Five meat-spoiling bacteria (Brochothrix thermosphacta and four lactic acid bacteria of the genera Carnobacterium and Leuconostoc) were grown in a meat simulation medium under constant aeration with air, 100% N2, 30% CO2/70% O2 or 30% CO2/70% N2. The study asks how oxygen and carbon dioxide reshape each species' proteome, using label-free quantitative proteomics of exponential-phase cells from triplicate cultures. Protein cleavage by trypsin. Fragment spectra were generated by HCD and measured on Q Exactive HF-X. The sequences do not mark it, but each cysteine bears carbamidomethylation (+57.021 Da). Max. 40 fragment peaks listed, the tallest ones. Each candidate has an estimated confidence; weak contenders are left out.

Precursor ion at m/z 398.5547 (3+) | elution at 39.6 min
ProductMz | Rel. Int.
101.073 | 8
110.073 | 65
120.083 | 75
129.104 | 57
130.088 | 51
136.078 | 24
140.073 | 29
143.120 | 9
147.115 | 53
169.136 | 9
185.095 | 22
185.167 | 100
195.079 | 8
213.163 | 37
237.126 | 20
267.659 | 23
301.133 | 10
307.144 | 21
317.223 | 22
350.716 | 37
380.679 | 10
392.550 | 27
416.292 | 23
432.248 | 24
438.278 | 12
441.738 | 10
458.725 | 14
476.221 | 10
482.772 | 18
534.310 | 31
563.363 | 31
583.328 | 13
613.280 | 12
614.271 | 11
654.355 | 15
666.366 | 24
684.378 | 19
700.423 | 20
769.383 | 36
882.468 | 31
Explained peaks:
y1 +K	147.115
y3 +GI	317.223
y4 +V	416.292
y5 +F	563.363
y6 +H	700.423
y6++	350.716
y7++ +Y	432.248
y8++ +T	482.772
y1-H2O	129.104
y1-NH3	130.088
b4-H2O	476.221
b5-H2O	613.280
b5-NH3	614.271
b5-H2O++	307.144
b6-H2O++	380.679
b8-H2O++	458.725
a1	101.073
precursor-H2O+++	392.550
int YH	301.133
imm(H)	110.073
imm(F)	120.083
imm(Y)	136.078
Possible sequences:
- QTTYHFVGIK, probability 99%
Modified residues: none | Monoisotopic mass: 1192.6241 Da | Error: +15.2 ppm | Explained intensity: 58% | Backbone bonds with an ion: 7 of 9 | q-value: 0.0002 | Protein match: UDP-N-acetylmuramate--L-alanine ligase (murC, A0AAW9K8G0) | Position in protein: 4-13 | Organism: Carnobacterium maltaromaticum
Likely also present: VLVLDTDYKK (3+, m/z 398.57): b2 213.163, y3 438.278, y5 654.355, y6 769.383, y7 882.468